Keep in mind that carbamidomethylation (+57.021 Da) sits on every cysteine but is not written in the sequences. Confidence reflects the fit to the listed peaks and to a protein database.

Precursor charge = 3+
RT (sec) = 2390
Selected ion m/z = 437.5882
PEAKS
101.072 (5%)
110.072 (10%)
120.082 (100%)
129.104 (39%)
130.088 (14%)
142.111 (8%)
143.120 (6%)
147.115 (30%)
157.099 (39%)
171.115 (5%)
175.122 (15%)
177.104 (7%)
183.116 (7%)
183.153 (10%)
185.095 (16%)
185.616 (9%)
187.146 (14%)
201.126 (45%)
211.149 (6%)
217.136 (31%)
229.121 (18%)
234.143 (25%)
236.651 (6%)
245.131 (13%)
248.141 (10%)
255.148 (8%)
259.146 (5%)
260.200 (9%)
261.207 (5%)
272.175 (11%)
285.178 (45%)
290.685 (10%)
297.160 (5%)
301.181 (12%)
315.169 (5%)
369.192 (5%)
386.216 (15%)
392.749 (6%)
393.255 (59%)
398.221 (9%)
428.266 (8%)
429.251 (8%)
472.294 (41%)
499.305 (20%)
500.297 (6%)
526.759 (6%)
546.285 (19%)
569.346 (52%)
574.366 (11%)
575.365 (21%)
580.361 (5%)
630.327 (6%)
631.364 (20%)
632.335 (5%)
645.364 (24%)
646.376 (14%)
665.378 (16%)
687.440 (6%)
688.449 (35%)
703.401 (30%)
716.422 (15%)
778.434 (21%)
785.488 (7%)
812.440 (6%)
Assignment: SGRPPLGFLNPR, 99%
Modified residues: none; Theoretical neutral mass: 1309.7255 Da; Error: +13.2 ppm; Explained intensity: 23%; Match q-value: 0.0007; Protein: Tripeptidyl-peptidase 1 (TPP1, O14773); Protein positions: 495-506; Precursor neutral mass: 1309.743 Da; Specificity: one end was not made by the enzyme
What each peak is: imm(F) at 120.082, y6 at 703.401, y4 at 499.305, b7 at 665.378, y1 at 175.122, y3 at 386.216, y5 at 646.376, y2 at 272.175, b5++ at 248.141, b4 at 398.221, y2-NH3 at 255.148, y3-NH3 at 369.192

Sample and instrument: In terms of species, the sample is from Homo sapiens. The sample: strain: HK-2; material: cells; treatment: sodium oxalate. Cleavage enzyme: trypsin. Acquired on Q Exactive with HCD.